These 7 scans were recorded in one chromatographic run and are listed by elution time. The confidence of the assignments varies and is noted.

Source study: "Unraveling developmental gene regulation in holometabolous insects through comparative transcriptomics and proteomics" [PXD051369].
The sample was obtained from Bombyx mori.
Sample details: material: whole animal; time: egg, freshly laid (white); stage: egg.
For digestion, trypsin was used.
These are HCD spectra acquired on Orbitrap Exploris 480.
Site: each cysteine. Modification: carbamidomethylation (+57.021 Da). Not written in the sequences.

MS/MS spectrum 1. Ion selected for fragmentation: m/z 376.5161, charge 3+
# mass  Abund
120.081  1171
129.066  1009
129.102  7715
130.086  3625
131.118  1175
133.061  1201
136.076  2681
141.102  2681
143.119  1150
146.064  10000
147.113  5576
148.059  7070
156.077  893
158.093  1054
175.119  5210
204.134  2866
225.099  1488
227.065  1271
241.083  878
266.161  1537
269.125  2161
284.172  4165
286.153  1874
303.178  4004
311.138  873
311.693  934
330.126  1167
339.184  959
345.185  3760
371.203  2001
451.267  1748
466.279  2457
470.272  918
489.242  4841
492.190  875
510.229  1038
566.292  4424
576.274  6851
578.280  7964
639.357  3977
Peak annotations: 147.113 is y1+, 284.172 is y2+, 371.203 is y3+, 470.272 is y4+, 129.102 is y1-H2O+, 130.086 is y1-NH3+, 266.161 is y2-H2O+
Sequences that fit:
#1 LQEDGDVSHK, probability 90%
Modifications: none
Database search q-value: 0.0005
Precursor neutral mass: 1126.526 Da

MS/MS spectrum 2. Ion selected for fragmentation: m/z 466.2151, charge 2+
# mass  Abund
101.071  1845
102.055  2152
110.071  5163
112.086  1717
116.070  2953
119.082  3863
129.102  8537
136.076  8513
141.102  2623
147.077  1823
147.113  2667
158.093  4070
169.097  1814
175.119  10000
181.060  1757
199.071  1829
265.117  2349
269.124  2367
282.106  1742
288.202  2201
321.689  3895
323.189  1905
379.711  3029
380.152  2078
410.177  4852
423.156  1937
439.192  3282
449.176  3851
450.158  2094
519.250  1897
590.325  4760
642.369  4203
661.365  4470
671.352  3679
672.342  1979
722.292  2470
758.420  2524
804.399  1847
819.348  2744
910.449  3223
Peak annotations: 175.119 is y1+, 158.093 is y1-NH3+, 110.071 is immonium H, 112.086 is immonium R-NH3
Sequences that fit:
#1 TCNLMHR, probability 60%
Precursor neutral mass: 930.416 Da

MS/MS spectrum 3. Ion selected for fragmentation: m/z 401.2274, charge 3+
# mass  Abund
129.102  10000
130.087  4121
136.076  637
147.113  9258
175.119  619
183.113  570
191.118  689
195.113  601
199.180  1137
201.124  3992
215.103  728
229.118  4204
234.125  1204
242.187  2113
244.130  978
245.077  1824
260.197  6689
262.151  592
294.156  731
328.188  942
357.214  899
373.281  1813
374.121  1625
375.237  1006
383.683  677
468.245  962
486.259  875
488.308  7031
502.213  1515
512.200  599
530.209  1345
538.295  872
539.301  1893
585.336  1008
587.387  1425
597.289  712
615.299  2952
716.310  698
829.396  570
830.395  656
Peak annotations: 147.113 is y1+, 260.197 is y2+, 373.281 is y3+, 488.308 is y4+, 242.187 is b2+, 357.214 is b3+, 486.259 is b4+, 615.299 is b5+, 829.396 is b7+, 129.102 is y1-H2O+, 130.087 is y1-NH3+, 468.245 is b4-H2O+, 597.289 is b5-H2O+, 201.124 is internal EV-CO, 215.103 is internal VD, 229.118 is internal EV, 244.130 is internal KD, 245.077 is internal DE, 328.188 is internal VDI, 374.121 is internal DEE, 502.213 is internal KDEE
Sequences that fit:
#1 LKDEEVDIIK, probability 99%
Modifications: none
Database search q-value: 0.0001
Precursor neutral mass: 1200.660 Da

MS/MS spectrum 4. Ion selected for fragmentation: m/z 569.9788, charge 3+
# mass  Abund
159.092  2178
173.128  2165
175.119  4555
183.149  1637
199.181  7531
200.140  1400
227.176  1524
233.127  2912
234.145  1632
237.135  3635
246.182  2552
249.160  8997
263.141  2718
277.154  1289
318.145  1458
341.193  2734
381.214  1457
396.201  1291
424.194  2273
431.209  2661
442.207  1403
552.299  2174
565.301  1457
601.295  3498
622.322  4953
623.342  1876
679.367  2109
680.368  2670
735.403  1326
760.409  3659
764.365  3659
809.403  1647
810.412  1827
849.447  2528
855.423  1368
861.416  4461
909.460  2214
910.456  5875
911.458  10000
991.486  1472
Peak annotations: 246.182 is y2+, 565.301 is y5+, 622.322 is y6+, 735.403 is y7+, 849.447 is y8+, 237.135 is b2+, 760.409 is b8+, 679.367 is y14-NH3++
Sequences that fit:
#1 VHPLAGQGVNLGFGDVK, probability 90%
Modifications: none
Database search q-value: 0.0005
Precursor neutral mass: 1706.915 Da

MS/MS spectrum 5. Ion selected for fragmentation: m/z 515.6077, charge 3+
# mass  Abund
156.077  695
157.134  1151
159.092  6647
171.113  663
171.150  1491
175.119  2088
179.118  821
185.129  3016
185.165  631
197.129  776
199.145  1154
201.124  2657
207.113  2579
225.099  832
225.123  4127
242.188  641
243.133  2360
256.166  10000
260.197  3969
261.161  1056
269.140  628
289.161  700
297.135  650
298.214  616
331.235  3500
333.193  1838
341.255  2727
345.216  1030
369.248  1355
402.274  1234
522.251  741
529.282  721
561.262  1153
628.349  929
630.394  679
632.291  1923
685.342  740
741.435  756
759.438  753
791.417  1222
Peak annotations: 175.119 is y1+, 561.262 is y4+, 632.291 is y5+, 199.145 is b2+, 298.214 is b3+, 171.150 is a2+, 159.092 is immonium W
Sequences that fit:
#1 VVVLTGASWAEQER, probability 90%
Modifications: none
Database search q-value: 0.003
Precursor neutral mass: 1543.801 Da

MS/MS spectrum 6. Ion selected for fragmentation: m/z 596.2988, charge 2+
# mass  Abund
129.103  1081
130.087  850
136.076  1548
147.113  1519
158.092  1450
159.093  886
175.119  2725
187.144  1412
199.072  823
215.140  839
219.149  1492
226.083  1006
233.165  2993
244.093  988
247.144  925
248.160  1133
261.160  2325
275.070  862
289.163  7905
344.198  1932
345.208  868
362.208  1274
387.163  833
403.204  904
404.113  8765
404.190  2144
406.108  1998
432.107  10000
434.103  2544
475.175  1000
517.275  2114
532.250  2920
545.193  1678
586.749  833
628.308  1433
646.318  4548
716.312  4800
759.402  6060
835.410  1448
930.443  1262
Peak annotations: 147.113 is y1+, 248.160 is y2+, 835.410 is y6+, 244.093 is b2+, 129.103 is y1-H2O+, 130.087 is y1-NH3+, 226.083 is b2-H2O+, 159.093 is immonium W
Sequences that fit:
#1 ENICQWLTK, probability 90%
Modifications: only the fixed ones
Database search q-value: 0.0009
Precursor neutral mass: 1190.583 Da

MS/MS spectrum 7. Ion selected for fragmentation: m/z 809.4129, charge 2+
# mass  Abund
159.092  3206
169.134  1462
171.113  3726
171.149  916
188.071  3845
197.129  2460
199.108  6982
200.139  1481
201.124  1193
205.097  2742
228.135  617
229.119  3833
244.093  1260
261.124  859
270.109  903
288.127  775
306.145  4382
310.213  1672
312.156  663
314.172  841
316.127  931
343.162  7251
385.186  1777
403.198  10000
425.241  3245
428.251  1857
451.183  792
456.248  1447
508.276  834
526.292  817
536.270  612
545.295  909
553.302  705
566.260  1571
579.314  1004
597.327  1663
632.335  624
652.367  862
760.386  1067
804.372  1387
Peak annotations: 205.097 is y1+, 306.145 is y2+, 403.198 is y3+, 566.260 is y4+, 229.119 is b2+, 343.162 is b3+, 456.248 is b4+, 553.302 is b5+, 652.367 is b6+, 385.186 is y3-H2O+, 536.270 is b5-NH3+, 201.124 is a2+, 428.251 is a4+, 169.134 is internal PV-CO, 171.113 is internal PT-CO, 197.129 is internal PV, 199.108 is internal PT, 200.139 is internal NL-CO, 228.135 is internal NL, 244.093 is internal EN, 261.124 is internal YP, 310.213 is internal LPV, 425.241 is internal PVID, 451.183 is internal DTAY, 597.327 is internal PVIDTA, 159.092 is immonium W
Sequences that fit:
#1 VENLPVIDTAYPTW, probability 99%
Modifications: none
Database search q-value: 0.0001
Precursor neutral mass: 1616.811 Da